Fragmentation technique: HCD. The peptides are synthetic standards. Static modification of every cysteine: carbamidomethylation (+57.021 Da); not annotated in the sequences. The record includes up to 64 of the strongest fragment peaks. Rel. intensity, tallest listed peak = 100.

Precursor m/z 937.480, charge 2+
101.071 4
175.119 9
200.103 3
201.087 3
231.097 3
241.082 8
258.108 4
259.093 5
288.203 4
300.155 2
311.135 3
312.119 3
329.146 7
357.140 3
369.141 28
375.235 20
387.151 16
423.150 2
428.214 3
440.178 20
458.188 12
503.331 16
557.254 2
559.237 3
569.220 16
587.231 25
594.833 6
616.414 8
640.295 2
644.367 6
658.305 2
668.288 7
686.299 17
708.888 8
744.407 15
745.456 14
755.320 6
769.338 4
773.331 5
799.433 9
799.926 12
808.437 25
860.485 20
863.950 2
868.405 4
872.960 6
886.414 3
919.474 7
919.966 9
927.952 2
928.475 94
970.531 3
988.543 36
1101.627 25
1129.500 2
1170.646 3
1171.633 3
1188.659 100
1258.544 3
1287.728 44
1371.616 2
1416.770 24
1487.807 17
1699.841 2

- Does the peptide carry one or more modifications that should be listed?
  The answer is no.

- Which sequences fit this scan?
  EEQAEVSLQDEIKSLR
How sure: 0.99

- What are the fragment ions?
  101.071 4 Q immonium
175.119 9 y1
200.103 3 internal QA
201.087 3 internal AE
231.097 3 a2
241.082 8 b2-H2O
258.108 4 internal EQ
259.093 5 b2
288.203 4 y2
300.155 2 internal AEV
311.135 3 internal EQA-H2O
312.119 3 unknown
329.146 7 internal EQA
357.140 3 unknown
369.141 28 b3-H2O
375.235 20 y3
387.151 16 b3
423.150 2 unknown
428.214 3 internal QAEV
440.178 20 b4-H2O
458.188 12 b4
503.331 16 y4
557.254 2 unknown
559.237 3 a5
569.220 16 b5-H2O
587.231 25 b5
594.833 6 y10(2+)
616.414 8 y5
640.295 2 unknown
644.367 6 y11(2+)
658.305 2 a6
668.288 7 b6-H2O
686.299 17 b6
708.888 8 y12(2+)
744.407 15 y13(2+)
745.456 14 y6
755.320 6 b7-H2O
769.338 4 unknown
773.331 5 b7
799.433 9 y14-H2O(2+)
799.926 12 y14-NH3(2+)
808.437 25 y14(2+)
860.485 20 y7
863.950 2 y15-H2O(2+)
868.405 4 b8-H2O
872.960 6 y15(2+)
886.414 3 b8
919.474 7 unknown
919.966 9 unknown
927.952 2 unknown
928.475 94 prec-H2O(2+)
970.531 3 y8-H2O
988.543 36 y8
1101.627 25 y9
1129.500 2 b10
1170.646 3 y10-H2O
1171.633 3 y10-NH3
1188.659 100 y10
1258.544 3 b11
1287.728 44 y11
1371.616 2 b12
1416.770 24 y12
1487.807 17 y13
1699.841 2 b15

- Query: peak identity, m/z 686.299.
  m/z 686.299 is assigned as b6, that is, the first 6 residues (EEQAEV), charge 1+.

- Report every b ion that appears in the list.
  b2, b3, b4, b5, b6, b7, b8, b10, b11, b12 and b15.